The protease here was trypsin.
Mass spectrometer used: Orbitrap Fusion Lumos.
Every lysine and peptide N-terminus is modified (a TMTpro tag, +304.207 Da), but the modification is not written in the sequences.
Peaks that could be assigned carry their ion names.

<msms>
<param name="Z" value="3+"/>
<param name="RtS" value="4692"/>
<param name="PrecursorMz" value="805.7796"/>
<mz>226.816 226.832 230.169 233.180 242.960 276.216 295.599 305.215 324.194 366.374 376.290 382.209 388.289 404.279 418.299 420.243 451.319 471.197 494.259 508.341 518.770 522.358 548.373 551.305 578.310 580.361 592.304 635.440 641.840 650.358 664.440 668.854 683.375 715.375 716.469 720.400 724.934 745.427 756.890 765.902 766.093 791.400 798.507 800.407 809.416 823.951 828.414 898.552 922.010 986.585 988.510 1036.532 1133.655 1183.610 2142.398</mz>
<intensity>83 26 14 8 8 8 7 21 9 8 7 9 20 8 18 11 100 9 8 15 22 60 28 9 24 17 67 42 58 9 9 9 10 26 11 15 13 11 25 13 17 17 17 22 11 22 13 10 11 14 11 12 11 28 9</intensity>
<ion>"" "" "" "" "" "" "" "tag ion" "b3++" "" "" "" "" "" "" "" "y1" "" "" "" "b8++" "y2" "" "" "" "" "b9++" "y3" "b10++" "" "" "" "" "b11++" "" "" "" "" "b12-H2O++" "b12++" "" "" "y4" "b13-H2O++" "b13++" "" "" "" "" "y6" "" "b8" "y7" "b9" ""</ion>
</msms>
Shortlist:
#1 RADGSGTSFVFTSYLAK (very strong)
Molecular formula: C97[13C]14H173N23[15N]4O32
Precursor error: +3.3 ppm
Bonds covered: 10 of 16
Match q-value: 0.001
Neutral mass: 2414.317 Da